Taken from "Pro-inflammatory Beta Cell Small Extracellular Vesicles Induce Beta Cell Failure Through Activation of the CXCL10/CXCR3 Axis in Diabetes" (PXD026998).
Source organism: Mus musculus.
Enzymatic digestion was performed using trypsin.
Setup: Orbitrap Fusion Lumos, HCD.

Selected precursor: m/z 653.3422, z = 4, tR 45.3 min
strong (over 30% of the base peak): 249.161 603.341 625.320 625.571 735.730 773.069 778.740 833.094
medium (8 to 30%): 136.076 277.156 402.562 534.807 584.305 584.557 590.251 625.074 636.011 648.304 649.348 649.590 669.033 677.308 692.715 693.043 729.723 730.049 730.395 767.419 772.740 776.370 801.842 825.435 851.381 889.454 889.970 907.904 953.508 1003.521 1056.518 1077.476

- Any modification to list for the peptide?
  No, none.

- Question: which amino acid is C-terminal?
  R (arginine).

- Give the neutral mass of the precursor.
  From (m/z − 1.00728) × 4 we get 2609.340 Da.

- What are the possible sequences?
  LYEEAVKEDNTIHWTRPQKPR (firm)

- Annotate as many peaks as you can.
  136.076 is imm Y; 249.161 is a2; 277.156 is b2; 402.562 is y9+++; 534.807 is y8++; 584.305 is y19++++; 584.557 is y19++++ 13C; 603.341 is y9++; 625.074 is y20++++; 625.320 is y20++++ 13C; 625.571 is y20++++ 13C2; 636.011 is y15+++; 669.033 is y16+++; 692.715 is y17+++; 735.730 is y18+++; 767.419 is y12++; 778.740 is y19+++; 833.094 is y20+++; 889.454 is y14++; 953.508 is y15++